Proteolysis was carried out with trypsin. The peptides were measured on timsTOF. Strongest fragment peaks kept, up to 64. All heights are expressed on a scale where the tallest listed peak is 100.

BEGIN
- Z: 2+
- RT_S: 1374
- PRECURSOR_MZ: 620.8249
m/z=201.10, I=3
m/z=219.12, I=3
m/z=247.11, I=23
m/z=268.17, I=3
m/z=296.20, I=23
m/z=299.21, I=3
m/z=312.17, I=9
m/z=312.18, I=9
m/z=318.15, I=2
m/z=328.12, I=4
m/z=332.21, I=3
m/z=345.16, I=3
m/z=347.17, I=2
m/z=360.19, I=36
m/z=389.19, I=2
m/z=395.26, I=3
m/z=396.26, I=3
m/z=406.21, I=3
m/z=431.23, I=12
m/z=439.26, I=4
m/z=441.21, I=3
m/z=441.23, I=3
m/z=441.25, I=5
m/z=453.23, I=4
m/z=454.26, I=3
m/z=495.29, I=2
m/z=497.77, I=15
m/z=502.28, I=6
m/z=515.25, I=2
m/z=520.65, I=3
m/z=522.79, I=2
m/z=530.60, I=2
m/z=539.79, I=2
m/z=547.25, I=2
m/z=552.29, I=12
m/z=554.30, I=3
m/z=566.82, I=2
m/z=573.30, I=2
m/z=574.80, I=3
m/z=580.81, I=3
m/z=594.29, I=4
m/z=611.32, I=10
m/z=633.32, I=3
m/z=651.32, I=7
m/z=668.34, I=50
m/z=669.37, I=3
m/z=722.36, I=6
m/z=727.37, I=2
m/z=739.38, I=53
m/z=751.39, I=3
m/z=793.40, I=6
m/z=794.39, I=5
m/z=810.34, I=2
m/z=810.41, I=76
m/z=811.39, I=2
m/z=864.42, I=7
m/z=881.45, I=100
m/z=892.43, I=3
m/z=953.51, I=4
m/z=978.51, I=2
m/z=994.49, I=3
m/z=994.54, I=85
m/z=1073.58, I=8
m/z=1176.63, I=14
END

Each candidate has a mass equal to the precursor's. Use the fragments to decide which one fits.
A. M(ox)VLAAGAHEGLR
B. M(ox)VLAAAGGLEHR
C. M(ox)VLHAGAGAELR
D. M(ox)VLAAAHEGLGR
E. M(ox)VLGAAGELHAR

B
Number of matched b and y ions: 11 for A, 14 for B, 6 for C, 12 for D and 6 for E.

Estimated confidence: firm
Peaks accounted for: 312.17 -> y2 +HR; 441.21 -> y3 +E; 554.30 -> y4 +L; 611.32 -> y5 +G; 668.34 -> y6 +G; 739.38 -> y7 +A; 810.41 -> y8 +A; 881.45 -> y9 +A; 441.23 -> y9++; 994.54 -> y10 +L; 497.77 -> y10++; 247.11 -> b2 +M(ox)V; 360.19 -> b3 +L; 431.23 -> b4 +A; 573.30 -> b6 +AA; 594.29 -> y5-NH3; 651.32 -> y6-NH3; 722.36 -> y7-NH3; 793.40 -> y8-NH3; 864.42 -> y9-NH3; 219.12 -> a2